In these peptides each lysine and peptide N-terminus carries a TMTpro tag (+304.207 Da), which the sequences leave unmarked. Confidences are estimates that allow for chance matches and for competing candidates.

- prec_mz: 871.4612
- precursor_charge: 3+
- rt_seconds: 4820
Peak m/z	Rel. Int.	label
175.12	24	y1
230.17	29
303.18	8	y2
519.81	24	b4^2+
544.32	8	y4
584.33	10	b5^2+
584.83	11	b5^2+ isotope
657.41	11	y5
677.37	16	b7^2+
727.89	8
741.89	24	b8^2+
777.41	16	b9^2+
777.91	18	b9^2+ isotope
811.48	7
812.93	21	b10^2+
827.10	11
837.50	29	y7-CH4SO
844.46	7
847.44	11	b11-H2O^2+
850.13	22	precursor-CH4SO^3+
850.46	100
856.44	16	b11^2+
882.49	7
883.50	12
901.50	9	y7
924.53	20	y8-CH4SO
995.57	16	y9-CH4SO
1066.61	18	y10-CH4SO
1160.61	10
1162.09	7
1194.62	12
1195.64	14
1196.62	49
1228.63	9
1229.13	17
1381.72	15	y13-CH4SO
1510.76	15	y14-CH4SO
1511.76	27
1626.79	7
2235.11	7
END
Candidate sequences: {"GKEDEGEEAASPM[+15.9949]LQIQR": "firm"}
PTMs: oxidation on M13
Backbone bonds with an ion: 11 of 17
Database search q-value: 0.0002
Protein: Cytoplasmic dynein 1 heavy chain 1 (Dync1h1, Q9JHU4)

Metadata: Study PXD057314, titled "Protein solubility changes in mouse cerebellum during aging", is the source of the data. Species of origin: Mus musculus. Conditions of this sample: run type: fraction series; material: cerebellum; fraction: 54. Proteolysis: trypsin. The measurements used Orbitrap Exploris 480 as the mass spectrometer and HCD for fragmentation.